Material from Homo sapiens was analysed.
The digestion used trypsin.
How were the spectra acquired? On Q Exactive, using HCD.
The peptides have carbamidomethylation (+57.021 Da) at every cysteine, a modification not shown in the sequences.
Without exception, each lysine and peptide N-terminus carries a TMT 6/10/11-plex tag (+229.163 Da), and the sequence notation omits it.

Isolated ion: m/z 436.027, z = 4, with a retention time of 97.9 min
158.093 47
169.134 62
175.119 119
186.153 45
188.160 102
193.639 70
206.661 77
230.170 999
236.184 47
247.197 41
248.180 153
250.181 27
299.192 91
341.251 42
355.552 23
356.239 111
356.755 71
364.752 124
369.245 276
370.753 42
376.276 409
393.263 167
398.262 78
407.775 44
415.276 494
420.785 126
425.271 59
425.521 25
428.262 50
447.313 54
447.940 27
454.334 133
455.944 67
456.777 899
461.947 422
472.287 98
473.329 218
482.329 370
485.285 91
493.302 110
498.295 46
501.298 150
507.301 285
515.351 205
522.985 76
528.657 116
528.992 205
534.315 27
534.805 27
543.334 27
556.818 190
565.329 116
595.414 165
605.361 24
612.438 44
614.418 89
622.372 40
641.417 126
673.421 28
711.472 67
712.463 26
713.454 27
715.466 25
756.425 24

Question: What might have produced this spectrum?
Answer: {"RLLQGDTPVRK": "confident, 99%"}

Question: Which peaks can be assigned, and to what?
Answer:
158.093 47 ?
169.134 62 ?
175.119 119 ?
186.153 45 ?
188.160 102 ?
193.639 70 b1 2+
206.661 77 ?
230.170 999 whole tag
236.184 47 ?
247.197 41 ?
248.180 153 ?
250.181 27 b2 2+
299.192 91 ?
341.251 42 ?
355.552 23 ?
356.239 111 y4-NH3 2+
356.755 71 ?
364.752 124 y4 2+
369.245 276 ?
370.753 42 b4 2+
376.276 409 y1
393.263 167 ?
398.262 78 ?
407.775 44 ?
415.276 494 y5 2+
420.785 126 ?
425.271 59 ?
425.521 25 ?
428.262 50 ?
447.313 54 ?
447.940 27 ?
454.334 133 ?
455.944 67 b10 3+
456.777 899 b6 2+
461.947 422 ?
472.287 98 ?
473.329 218 ?
482.329 370 b2-NH3
485.285 91 ?
493.302 110 ?
498.295 46 b7-H2O 2+
501.298 150 y7 2+
507.301 285 b7 2+
515.351 205 y2-NH3
522.985 76 ?
528.657 116 ?
528.992 205 ?
534.315 27 ?
534.805 27 ?
543.334 27 ?
556.818 190 y8-NH3 2+
565.329 116 y8 2+
595.414 165 b3-NH3
605.361 24 b9 2+
612.438 44 b3
614.418 89 y3-NH3
622.372 40 ?
641.417 126 ?
673.421 28 ?
711.472 67 y4-NH3
712.463 26 ?
713.454 27 ?
715.466 25 ?
756.425 24 ?

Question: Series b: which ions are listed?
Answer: b1, b2, b3, b4, b6, b7, b9 and b10.

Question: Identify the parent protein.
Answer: Periostin (POSTN, Q15063), residues 806 to 816.